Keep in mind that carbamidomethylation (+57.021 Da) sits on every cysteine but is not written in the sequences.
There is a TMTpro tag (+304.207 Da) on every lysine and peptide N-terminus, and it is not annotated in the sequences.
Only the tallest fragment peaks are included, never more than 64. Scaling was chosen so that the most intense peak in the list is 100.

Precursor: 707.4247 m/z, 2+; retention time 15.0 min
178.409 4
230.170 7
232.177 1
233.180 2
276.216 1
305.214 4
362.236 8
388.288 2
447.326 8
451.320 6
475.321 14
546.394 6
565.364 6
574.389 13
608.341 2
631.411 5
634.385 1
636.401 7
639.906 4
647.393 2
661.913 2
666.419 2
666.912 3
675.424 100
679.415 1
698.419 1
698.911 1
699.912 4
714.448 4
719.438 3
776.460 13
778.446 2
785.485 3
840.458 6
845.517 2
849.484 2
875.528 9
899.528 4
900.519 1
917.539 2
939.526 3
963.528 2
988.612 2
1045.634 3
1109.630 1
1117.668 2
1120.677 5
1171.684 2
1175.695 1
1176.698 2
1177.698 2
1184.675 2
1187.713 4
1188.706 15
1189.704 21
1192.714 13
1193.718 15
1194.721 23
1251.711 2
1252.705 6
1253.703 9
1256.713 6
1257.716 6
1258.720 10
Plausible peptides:
#1 GVLGM[Oxidation]ANK 0.55
#2 GLVGM[Oxidation]ANK 0.40
Two adjacent residues could be the other way round.
Explained peaks (first sequence): {"p-CH4SO++": 675.424, "y5-CH4SO": 776.460, "b3": 574.389, "b1": 362.236, "y3": 636.401, "y1": 451.320, "y5": 840.458, "a3": 546.394, "y2": 565.364, "b4": 631.411, "intact tag": 305.214, "b7-CH4SO": 899.528, "b5-CH4SO": 714.448, "y4-CH4SO": 719.438, "b6-CH4SO": 785.485, "b5": 778.446, "b7": 963.528, "y7-CH4SO": 988.612, "b6": 849.484, "p-H2O++": 698.419, "p-NH3++": 698.911}

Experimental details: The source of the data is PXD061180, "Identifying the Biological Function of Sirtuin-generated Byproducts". The sample material stems from Homo sapiens. Experimental condition: strain: HCT116; material: cell lysate; extract: soluble fraction after 48-58 °C heat gradient; multiplexed treatments: water control, O-acetyl-ADP-ribose, ADP-ribose, nicotinamide, NAD, AMP (1 mM each). Proteins were cut into peptides with trypsin. Instrument: Orbitrap Fusion Lumos (fragmentation by HCD).